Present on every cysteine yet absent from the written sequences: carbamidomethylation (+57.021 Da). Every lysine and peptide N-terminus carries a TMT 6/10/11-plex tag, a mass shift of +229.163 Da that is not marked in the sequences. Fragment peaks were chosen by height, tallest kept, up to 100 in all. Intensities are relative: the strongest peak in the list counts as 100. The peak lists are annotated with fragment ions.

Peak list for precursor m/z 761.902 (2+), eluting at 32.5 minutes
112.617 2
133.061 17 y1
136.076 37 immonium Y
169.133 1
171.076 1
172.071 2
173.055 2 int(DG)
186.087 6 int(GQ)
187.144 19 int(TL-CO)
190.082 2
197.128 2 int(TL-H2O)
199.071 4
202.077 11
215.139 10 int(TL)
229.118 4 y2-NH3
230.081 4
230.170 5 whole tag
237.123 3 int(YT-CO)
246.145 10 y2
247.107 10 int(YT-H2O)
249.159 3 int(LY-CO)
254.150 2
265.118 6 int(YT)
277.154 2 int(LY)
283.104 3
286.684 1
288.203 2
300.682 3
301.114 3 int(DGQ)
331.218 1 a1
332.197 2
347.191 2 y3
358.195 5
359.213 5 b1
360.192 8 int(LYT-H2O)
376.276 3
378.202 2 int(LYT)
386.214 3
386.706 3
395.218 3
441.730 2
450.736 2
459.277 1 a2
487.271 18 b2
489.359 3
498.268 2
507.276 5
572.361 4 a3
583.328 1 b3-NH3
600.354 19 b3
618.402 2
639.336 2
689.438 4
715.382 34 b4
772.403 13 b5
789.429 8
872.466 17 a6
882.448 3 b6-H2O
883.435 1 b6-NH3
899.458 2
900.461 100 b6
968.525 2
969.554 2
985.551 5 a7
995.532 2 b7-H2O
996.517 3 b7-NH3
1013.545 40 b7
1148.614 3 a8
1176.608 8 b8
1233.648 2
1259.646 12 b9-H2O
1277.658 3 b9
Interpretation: EQIDGQLYTLN
Confidence: 99%
Monoisotopic mass: 1521.7878 Da
Explained intensity: 83%
Backbone bonds with an ion: 10 of 10
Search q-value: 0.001
Neutral mass: 1521.789 Da
Specificity: one end was not made by the enzyme
Residues the ladder does not order: none

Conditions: Sampled organism(s): Chryseobacterium sp. P567. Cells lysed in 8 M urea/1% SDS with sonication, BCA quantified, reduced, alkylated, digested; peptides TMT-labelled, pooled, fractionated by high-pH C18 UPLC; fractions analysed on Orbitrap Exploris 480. Experimental condition: strain: WX1; material: cells; time: 24 h; medium: doxycycline degradation medium. Cleaved with trypsin. Instrument: Orbitrap Exploris 480, HCD.